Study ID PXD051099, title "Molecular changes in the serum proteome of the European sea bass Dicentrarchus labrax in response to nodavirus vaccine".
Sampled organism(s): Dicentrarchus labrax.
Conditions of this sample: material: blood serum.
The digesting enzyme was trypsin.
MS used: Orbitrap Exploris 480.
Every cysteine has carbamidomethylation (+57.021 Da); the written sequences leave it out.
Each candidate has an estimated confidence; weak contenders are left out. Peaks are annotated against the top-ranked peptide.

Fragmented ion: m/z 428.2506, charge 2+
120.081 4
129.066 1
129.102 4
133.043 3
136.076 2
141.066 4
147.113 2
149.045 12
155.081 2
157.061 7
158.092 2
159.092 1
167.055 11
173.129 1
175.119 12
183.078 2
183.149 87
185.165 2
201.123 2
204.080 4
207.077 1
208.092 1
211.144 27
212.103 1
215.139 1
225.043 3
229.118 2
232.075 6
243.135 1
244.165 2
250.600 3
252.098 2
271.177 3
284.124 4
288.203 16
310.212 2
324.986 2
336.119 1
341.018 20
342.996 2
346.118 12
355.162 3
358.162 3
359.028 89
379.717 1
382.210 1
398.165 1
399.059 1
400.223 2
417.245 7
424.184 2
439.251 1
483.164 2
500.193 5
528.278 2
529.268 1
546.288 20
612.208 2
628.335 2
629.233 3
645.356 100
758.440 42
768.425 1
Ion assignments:
m/z 175.119: y1+
m/z 288.203: y2+
m/z 417.245: y3+
m/z 546.288: y4+
m/z 645.356: y5+
m/z 758.440: y6+
m/z 211.144: b2+
m/z 310.212: b3+
m/z 439.251: b4+
m/z 158.092: y1-NH3+
m/z 271.177: y2-NH3+
m/z 400.223: y3-NH3+
m/z 528.278: y4-H2O+
m/z 628.335: y5-NH3+
m/z 183.149: a2+
m/z 201.123: internal-VE-CO
m/z 215.139: internal-EL-CO
m/z 229.118: internal-VE
m/z 243.135: internal-EL
m/z 358.162: internal-VEE
Best match: PIVEELR, almost certain
Elemental formula: C38H66N10O12
Calculated monoisotopic mass: 854.4862 Da
Error: +0.6 ppm
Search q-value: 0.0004
Peptide ends: one end was not made by the enzyme
Residues whose order the peaks leave open: none